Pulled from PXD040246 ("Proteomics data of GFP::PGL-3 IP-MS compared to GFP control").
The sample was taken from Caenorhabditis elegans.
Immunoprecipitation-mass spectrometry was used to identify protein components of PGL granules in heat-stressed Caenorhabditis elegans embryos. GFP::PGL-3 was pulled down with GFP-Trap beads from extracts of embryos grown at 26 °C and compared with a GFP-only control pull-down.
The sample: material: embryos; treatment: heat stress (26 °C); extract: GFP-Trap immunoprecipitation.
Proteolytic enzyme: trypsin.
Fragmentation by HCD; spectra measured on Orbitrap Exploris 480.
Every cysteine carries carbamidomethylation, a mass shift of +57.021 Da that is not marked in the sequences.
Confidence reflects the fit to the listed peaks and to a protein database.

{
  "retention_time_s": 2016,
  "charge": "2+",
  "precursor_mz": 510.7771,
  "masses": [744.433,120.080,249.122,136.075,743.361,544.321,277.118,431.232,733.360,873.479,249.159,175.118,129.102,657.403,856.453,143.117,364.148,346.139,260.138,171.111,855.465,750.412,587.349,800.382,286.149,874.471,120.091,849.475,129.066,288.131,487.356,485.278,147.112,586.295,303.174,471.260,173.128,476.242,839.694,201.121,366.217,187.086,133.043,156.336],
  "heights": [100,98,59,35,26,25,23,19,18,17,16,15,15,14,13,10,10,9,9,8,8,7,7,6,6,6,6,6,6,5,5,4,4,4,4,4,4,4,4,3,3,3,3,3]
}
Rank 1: FESLLQQR (very high)
Precursor error: -0.3 ppm | Protein match: Cytoplasmic FMR1-interacting protein homolog (gex-2, O44518) | Residues: 748-755 | Organism: Caenorhabditis elegans | Neutral mass: 1019.540 Da | Order taken from the database: none
Marked peaks: y1 at 175.118 | y2 at 303.174 | y3 at 431.232 | y4 at 544.321 | y5 at 657.403 | y6 at 744.433 | y7 at 873.479 | b2 at 277.118 | b3 at 364.148 | y2-NH3 at 286.149 | y7-H2O at 855.465 | y7-NH3 at 856.453 | b3-H2O at 346.139 | a2 at 249.122 | int SL-CO at 173.128 | int SL at 201.121 | Imm-F at 120.080